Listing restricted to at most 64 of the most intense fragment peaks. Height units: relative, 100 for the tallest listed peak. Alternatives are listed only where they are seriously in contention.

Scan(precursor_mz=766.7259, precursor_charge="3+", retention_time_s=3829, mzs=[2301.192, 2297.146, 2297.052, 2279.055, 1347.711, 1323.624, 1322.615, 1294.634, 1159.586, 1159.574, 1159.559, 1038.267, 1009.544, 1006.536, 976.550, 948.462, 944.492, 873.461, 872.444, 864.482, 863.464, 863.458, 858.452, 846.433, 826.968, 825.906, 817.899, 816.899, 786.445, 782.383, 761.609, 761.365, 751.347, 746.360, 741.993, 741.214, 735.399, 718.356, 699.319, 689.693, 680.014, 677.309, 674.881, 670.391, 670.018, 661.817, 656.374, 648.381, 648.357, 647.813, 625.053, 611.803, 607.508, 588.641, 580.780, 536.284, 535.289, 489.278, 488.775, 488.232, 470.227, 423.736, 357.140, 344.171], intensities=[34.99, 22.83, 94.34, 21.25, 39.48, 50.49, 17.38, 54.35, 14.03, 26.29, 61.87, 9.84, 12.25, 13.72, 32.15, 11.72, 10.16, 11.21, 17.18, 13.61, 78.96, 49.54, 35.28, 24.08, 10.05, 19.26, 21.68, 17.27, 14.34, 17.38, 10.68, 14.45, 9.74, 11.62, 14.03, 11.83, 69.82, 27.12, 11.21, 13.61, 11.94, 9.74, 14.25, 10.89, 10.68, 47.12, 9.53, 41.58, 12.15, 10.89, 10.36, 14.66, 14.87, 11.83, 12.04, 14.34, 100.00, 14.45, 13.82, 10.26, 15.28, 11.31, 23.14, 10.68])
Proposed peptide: TDASIKEIWDYIQSLPQYK
Confidence in the match: 0.90
Alternative assignments: n/a
Mods: none
Precursor mass error: -0.9 ppm
Explained intensity: 48%
Backbone bonds with an ion: 8 of 18
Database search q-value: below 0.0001
Neutral mass: 2297.156 Da
Labelled peaks: {"y4": 535.289, "y7": 863.464, "y6": 735.399, "b10": 1159.559, "a11": 1294.634, "b11++": 661.817, "y5": 648.381, "b8": 858.452, "y8": 976.550, "b12++": 718.356, "y7-NH3": 846.433, "b4-H2O": 357.140, "b14++": 825.906, "b13++": 782.383, "b11": 1322.615, "b14-H2O++": 816.899, "b5-H2O": 470.227, "y8++ isotope": 489.278, "y8++": 488.775, "b5": 488.232}

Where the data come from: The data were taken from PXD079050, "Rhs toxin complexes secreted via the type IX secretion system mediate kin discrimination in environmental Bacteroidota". Source species: Chryseobacterium nematophagum. Experimental condition: material: culture supernatant (secreted proteins); time: overnight culture; extract: TCA precipitation. Peptides were generated by digestion with trypsin. The data come from timsTOF HT.